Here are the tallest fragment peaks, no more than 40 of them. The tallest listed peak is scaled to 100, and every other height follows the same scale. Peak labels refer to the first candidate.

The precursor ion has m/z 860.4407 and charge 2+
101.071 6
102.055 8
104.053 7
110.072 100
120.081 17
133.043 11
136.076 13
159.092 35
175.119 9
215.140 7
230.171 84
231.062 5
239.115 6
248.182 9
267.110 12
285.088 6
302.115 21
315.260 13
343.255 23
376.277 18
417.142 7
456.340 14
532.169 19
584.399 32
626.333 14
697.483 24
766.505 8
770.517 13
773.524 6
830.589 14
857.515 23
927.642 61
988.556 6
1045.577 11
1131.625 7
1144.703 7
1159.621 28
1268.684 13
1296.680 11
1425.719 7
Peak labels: 101.07 = Q immonium, 102.06 = E immonium, 104.05 = M immonium, 110.07 = H immonium, 133.04 = C(cam) immonium, 136.08 = Y immonium, 230.17 = intact tag, 239.12 = internal-HE-CO, 267.11 = internal-HE, 315.26 = a1, 343.26 = b1, 456.34 = b2, 584.40 = b3, 697.48 = b4, 857.52 = b5, 988.56 = b6, 1045.58 = b7, 1131.63 = a8, 1159.62 = b8, 1268.68 = a9, 1296.68 = b9, 1425.72 = b10
Candidates:
1. [+229.1629]-ILQLC[+57.0215]MGNHELY (prob. 99%)
Modifications: a TMT 6/10/11-plex tag on the N-terminus and carbamidomethylation on C5
Calculated monoisotopic mass: 1718.8687 Da
Mass error: -1.1 ppm
Intensity explained: 62%
Cleavages seen: 10 of 11
From protein: Ezrin (EZR, P15311)
Protein positions: 280-291
Organism: Homo sapiens
Measured neutral mass: 1718.867 Da
Cleavage: one end was not made by the enzyme

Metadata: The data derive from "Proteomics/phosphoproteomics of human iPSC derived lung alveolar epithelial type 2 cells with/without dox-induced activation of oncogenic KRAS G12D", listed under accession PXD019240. Sample: Homo sapiens. The digestion used trypsin. The data come from Q Exactive HF-X. Fragment m/z values are singly charged equivalents where a charge could be assigned, and as recorded otherwise.